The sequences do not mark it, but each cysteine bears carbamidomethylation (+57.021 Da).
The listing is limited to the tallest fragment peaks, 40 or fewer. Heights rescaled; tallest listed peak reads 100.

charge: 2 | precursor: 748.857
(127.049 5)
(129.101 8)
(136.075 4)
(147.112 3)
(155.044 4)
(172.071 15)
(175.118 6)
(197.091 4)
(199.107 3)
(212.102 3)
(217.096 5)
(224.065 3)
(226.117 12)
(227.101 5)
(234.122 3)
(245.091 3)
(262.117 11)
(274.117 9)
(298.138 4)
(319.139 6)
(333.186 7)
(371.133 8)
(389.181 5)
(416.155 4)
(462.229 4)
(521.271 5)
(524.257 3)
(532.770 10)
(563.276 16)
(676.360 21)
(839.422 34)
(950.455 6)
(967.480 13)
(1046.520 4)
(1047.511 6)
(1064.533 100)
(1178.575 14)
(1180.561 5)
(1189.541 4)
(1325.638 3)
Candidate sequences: {"GNFNPQYLTESAR": "99%"}
Mods: none; Formula: C65H97N19O22; Monoisotopic mass: 1495.7056 Da; Source protein: 4Fe-4S ferredoxin, iron-sulfur binding domain protein (Fjoh_4211, A5FC58); Location: 177-189; Taxon: Flavobacterium johnsoniae; Observed mass: 1495.699 Da; Order not fixed by the main ion series: G1-N2, S11-A12
Fragment annotation:
imm. Y 136.075
b2-NH3 155.044
b2 172.071
y1 175.118
int NP 212.102
int PQ 226.117
int NF-CO 234.122
int NF 262.117
b3 319.139
y3 333.186
int PQY 389.181
b4-NH3 416.155
y4 462.229
y9-NH3 2+ 524.257
y9 2+ 532.770
y5 563.276
y6 676.360
y7 839.422
y8-NH3 950.455
y8 967.480
y9-H2O 1046.520
y9-NH3 1047.511
y9 1064.533
y10 1178.575
y11 1325.638

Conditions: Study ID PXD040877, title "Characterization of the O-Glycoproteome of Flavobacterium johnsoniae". Material from Flavobacterium johnsoniae UW101 was analysed. Recorded for this sample: strain: UW101; extract: SDS-PAGE gel bands, trypsin digest. The peptides result from digestion with trypsin. Source instrument: Orbitrap Fusion Lumos.